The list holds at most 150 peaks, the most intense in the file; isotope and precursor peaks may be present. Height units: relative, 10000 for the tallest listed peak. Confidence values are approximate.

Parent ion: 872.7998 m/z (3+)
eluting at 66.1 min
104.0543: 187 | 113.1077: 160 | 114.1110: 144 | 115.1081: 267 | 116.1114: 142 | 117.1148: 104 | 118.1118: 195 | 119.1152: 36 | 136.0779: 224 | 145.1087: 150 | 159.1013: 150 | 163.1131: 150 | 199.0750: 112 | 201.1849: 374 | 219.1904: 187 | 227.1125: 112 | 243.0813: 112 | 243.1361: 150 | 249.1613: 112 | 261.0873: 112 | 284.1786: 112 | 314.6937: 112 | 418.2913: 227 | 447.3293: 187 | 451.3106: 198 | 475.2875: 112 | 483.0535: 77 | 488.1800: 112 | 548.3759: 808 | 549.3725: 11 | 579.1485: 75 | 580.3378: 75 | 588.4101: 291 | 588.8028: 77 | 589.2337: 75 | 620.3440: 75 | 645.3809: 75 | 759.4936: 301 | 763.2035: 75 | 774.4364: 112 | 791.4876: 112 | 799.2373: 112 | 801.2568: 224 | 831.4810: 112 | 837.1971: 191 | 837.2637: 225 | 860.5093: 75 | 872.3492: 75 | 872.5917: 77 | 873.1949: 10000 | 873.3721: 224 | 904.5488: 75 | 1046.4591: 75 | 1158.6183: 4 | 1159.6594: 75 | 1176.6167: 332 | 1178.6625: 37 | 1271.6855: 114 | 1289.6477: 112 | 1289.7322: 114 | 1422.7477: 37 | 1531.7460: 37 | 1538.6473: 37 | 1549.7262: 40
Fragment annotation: y1 451.3106, y2 548.3759, y5 904.5488, b3 588.4101, b8 1176.6167, b9 1289.7322, y3-NH3 645.3809, y4-NH3 774.4364, y7-H2O 1178.6625, y9-H2O 1422.7477, b8-H2O 1158.6183, b9-H2O 1271.6855, a2 447.3293, int(WGED) 488.1800, imm M 104.0543, imm Y 136.0779, reporter 113.1077, reporter 114.1110, reporter 115.1081, reporter 116.1114, reporter 117.1148, reporter 118.1118, reporter 119.1152
Proposed peptides:
1. (+304.21)-GIIWGEDTLMEYLENPK(+304.21) - high
Modified residues: an iTRAQ 8-plex tag on the N-terminus and an iTRAQ 8-plex tag on K17
Elemental formula: C105[13C]14H186N26[15N]2O35S
Calculated mass: 2615.3766 Da
Precursor mass error: +0.4 ppm
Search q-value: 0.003
Protein: Cytochrome c (CYCS, P99999)
Position in protein: 57-73
Species: Homo sapiens

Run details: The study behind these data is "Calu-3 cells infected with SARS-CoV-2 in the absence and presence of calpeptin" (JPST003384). Sample origin: Homo sapiens. Sample conditions: strain: Calu-3; material: cells. Proteolysis was carried out with trypsin. These spectra were measured on TripleTOF 5600.